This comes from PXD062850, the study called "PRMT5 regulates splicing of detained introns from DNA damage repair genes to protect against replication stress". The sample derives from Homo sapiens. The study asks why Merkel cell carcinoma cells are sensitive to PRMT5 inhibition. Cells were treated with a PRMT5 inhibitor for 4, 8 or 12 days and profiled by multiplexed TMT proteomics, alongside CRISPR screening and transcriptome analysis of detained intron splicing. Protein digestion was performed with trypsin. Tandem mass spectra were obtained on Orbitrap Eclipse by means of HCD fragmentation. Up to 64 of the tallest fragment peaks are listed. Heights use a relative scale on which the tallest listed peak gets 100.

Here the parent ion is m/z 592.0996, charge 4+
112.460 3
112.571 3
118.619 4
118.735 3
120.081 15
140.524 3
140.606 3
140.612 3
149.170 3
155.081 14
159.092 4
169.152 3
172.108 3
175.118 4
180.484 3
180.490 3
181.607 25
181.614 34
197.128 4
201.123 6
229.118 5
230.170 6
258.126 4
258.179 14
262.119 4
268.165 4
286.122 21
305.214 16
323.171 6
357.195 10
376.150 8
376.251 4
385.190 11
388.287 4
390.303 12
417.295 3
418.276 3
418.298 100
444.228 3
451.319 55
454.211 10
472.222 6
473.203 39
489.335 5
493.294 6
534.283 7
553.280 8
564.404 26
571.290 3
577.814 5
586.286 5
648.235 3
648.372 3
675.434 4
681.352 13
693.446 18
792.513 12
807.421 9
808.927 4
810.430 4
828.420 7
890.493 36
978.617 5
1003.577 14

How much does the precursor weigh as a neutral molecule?
From (m/z − 1.00728) × 4 we get 2364.369 Da.

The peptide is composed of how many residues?
The peptide is 16 residues long.

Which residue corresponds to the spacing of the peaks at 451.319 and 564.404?
A gap of 113.085 fits leucine or isoleucine (L/I), residue mass 113.084.

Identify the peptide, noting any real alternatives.
(tmtpro)-LPPYDIPGMVSVVELK(tmtpro)
Est. probability: 0.99

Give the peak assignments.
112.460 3 unassigned
112.571 3 unassigned
118.619 4 unassigned
118.735 3 unassigned
120.081 15 unassigned
140.524 3 unassigned
140.606 3 unassigned
140.612 3 unassigned
149.170 3 unassigned
155.081 14 int. PG
159.092 4 unassigned
169.152 3 unassigned
172.108 3 unassigned
175.118 4 unassigned
180.484 3 unassigned
180.490 3 unassigned
181.607 25 unassigned
181.614 34 unassigned
197.128 4 unassigned
201.123 6 int. DI-CO
229.118 5 int. DI
230.170 6 unassigned
258.126 4 unassigned
258.179 14 unassigned
262.119 4 unassigned
268.165 4 int. IPG
286.122 21 int. PGM
305.214 16 cleaved tag
323.171 6 unassigned
357.195 10 unassigned
376.150 8 int. PYD
376.251 4 unassigned
385.190 11 int. PGMV
388.287 4 unassigned
390.303 12 a_1
417.295 3 unassigned
418.276 3 unassigned
418.298 100 b_1
444.228 3 unassigned
451.319 55 y_1
454.211 10 unassigned
472.222 6 int. PGMVS
473.203 39 int. PPYD
489.335 5 unassigned
493.294 6 unassigned
534.283 7 unassigned
553.280 8 unassigned
564.404 26 y_2
571.290 3 int. PGMVSV
577.814 5 unassigned
586.286 5 int. PPYDI
648.235 3 unassigned
648.372 3 unassigned
675.434 4 y_3-H2O
681.352 13 unassigned
693.446 18 y_3
792.513 12 y_4
807.421 9 unassigned
808.927 4 unassigned
810.430 4 unassigned
828.420 7 unassigned
890.493 36 b_5
978.617 5 y_6
1003.577 14 b_6